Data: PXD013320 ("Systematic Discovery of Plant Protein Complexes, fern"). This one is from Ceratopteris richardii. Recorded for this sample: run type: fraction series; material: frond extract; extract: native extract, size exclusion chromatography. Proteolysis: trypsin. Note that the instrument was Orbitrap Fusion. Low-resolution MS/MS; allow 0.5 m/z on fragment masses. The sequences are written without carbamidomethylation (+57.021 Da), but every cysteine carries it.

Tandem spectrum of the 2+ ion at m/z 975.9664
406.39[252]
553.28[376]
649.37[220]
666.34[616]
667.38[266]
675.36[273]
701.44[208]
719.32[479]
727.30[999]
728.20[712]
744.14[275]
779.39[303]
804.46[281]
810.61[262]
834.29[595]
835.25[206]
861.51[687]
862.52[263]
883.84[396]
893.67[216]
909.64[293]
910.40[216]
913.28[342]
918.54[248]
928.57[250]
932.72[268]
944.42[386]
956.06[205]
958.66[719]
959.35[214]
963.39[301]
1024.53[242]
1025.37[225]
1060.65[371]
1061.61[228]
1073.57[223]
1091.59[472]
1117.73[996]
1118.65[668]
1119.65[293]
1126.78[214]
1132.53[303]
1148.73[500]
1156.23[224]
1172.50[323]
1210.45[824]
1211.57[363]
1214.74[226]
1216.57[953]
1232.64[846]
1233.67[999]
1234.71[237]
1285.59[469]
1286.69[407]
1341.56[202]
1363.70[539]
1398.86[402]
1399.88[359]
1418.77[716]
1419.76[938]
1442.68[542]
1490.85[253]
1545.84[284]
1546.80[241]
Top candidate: GQM(ox)EAWDGPALLLFSN(deam)GK (0.95)
Elemental formula: C87H131N21O28S | Calculated mass: 1949.9193 Da | Precursor mass error: -0.5 ppm | Bonds covered: 9 of 17 | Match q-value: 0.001 | Protein match: glutamate synthase (ferredoxin) (KP509_38G027700, A0A8T2Q2J3) | Protein's organism: Ceratopteris richardii | Precursor neutral mass: 1949.918 Da | Order not shown by the fragments: G1-A5, A10-L11, S15-K18
Annotated peaks:
1117.73	y11
1232.64	y12
1418.77	y13
1118.65	y11 M+1
666.34	y6
834.29	b7
719.32	b6
1285.59	b12
1286.69	b12 M+1
553.28	y5
1060.65	y10
1172.50	b11
779.39	y7
963.39	y9
1545.84	b14
667.38	y6 M+1
406.39	y4
1546.80	b14 M+1
1061.61	y10 M+1
1214.74	y12-18
649.37	y6-17
835.25	b7 M+1